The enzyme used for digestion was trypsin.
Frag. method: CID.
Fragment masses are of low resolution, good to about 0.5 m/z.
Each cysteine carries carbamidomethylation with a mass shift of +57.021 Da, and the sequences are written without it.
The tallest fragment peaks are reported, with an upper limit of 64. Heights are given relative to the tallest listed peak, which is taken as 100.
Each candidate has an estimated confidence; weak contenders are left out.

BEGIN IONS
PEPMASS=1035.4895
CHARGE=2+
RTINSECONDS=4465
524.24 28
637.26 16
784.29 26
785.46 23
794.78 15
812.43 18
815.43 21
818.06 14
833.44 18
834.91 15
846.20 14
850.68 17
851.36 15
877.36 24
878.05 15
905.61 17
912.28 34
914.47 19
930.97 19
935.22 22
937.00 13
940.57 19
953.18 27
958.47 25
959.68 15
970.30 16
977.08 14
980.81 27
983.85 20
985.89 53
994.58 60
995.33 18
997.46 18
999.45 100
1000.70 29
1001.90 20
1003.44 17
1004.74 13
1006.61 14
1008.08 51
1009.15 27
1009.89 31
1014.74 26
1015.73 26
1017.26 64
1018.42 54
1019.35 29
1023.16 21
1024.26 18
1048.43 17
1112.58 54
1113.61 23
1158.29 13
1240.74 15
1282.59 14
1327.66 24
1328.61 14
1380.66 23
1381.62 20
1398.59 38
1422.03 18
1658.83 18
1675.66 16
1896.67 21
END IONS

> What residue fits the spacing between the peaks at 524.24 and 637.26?
Observed difference: 113.02. Matching residue: leucine or isoleucine (L/I). Residue mass: 113.08.

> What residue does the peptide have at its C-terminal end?
Arginine, i.e. R.

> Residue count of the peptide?
18 amino acid residues.

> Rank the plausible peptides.
LEEGDQASQLSQFLEGYR
Probability correct: 0.99

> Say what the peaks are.
524.24 y(4); 637.26 y(5); 784.29 y(6); 812.43 b(8)-18 or y(14)-18^2; 912.28 y(7); 914.47 y(16)^2; 958.47 b(9); 999.45 y(8); 1112.58 y(9); 1113.61 y(9)+i; 1240.74 y(10); 1327.66 y(11); 1328.61 y(11)+i; 1380.66 y(12)-18; 1381.62 y(12)-18+i; 1398.59 y(12); 1658.83 b(15)-17; 1675.66 b(15)

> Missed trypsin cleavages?
Zero.

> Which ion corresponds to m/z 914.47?
mz=914.47; ion=y(16)^2; description=the last 16 residues (EGDQASQLSQFLEGYR), charge 2+

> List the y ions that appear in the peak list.
y4, y5, y6, y7, y8, y9, y10, y11, y12 and y16.